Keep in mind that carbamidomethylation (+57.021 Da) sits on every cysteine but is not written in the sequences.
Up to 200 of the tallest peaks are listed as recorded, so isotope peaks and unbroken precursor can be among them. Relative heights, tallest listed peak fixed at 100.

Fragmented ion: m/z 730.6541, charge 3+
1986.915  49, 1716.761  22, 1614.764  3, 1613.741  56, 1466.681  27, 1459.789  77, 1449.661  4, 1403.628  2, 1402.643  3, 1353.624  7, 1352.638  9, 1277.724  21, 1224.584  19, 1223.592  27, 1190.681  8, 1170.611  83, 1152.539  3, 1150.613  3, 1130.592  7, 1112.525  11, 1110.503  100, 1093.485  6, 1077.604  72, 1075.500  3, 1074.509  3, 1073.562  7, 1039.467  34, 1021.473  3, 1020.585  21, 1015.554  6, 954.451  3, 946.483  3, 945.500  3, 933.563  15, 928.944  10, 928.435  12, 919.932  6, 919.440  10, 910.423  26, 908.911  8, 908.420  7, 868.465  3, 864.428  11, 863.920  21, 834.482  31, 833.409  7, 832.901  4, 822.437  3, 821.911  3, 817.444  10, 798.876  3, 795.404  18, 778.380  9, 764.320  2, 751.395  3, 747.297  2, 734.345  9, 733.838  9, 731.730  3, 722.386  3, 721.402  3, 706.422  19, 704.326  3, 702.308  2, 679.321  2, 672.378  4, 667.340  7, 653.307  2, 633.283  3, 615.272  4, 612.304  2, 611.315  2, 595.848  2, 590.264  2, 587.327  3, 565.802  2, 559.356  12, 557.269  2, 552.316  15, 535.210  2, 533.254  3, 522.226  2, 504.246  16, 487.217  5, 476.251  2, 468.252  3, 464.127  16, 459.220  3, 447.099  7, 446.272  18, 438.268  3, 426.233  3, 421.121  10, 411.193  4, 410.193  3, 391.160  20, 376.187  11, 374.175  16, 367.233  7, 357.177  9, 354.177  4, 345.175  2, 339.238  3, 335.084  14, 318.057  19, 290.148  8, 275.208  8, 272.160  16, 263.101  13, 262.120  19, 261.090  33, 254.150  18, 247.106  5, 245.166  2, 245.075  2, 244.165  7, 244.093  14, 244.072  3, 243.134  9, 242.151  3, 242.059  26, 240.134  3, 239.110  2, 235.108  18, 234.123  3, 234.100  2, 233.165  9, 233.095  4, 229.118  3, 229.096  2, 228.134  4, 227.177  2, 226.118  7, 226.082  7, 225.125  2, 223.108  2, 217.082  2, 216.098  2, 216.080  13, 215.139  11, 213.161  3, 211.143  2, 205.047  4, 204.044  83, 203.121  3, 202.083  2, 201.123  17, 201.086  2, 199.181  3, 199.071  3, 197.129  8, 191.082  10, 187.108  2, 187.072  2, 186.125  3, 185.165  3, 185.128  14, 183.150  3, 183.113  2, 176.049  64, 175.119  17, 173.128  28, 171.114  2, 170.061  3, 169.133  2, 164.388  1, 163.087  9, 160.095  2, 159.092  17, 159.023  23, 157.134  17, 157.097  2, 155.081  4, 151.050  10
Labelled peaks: 176.049: a1, 204.044: b1, 205.047: b1 13C, 275.208: y2, 335.084: b2, 357.177: internal-NEI, 374.175: internal-MEL, 391.160: internal-FNE, 438.268: y3, 464.127: b3, 504.246: internal-ELFN, 552.316: y4, 612.304: y10^2, 667.340: y5, 733.838: y12^2, 734.345: y12^2 13C, 778.380: y6-NH3, 795.404: y6, 863.920: y14^2, 864.428: y14^2 13C, 910.423: y7, 919.440: y15-H2O^2, 928.435: y15^2, 928.944: y15^2 13C, 1021.473: y8-H2O, 1039.467: y8, 1093.485: y9-NH3, 1110.503: y9, 1223.592: y10, 1352.638: y11, 1449.661: y12-NH3, 1466.681: y12, 1613.741: y13, 1986.915: y16
Interpretation: (+43.01)-CMELFNEIAEDQDNYKK, highly likely
Modified residues: carbamylation on the N-terminus
Calculated mass: 2188.9405 Da
Share of listed intensity explained: 38%
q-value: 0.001
Precursor neutral mass: 2188.940 Da

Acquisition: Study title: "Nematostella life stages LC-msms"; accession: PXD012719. The sample under study is from Nematostella vectensis. Digested with trypsin. Spectrometer: Q Exactive. Charge deconvolution was applied to those fragments whose charge was readable.